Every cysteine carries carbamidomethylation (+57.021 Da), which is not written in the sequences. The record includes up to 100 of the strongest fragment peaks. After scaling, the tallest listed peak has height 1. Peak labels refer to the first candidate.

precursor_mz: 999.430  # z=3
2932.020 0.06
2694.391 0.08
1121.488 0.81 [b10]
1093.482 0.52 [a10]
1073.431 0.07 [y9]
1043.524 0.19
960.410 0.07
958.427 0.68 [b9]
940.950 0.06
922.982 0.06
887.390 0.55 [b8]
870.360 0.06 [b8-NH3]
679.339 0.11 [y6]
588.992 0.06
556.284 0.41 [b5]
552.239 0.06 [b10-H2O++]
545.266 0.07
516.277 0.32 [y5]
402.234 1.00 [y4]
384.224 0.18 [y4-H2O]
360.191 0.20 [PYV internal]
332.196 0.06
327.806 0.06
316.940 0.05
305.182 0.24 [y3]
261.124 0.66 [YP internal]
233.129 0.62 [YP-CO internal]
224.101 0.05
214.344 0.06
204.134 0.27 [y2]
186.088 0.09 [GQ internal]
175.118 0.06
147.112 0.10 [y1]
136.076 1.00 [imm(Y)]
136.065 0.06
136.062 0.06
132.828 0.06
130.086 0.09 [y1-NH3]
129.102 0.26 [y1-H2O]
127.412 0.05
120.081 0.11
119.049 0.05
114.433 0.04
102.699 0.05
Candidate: NRGIDSEDAYPYVGQEESCM[Oxidation]YNPTGK (probable)
Chemical formula: C125H186N34O48S2; Calculated mass: 2995.2600 Da; Share of listed intensity explained: 85%; Protein: Cathepsin K (CTSK, P43235); Organism: Homo sapiens; Measured neutral mass: 2995.268 Da; Order taken from the database: N1-D5, S6-D8, P11-E17, S18-M20

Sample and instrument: The sample derives from Homo sapiens. Recorded for this sample: material: primary fibroblasts; treatment: untreated control; extract: nuclear protein fraction; method: LC-MS/MS Q Exactive, data-dependent, label-free. Proteolysis: trypsin. Fragmentation was done with HCD.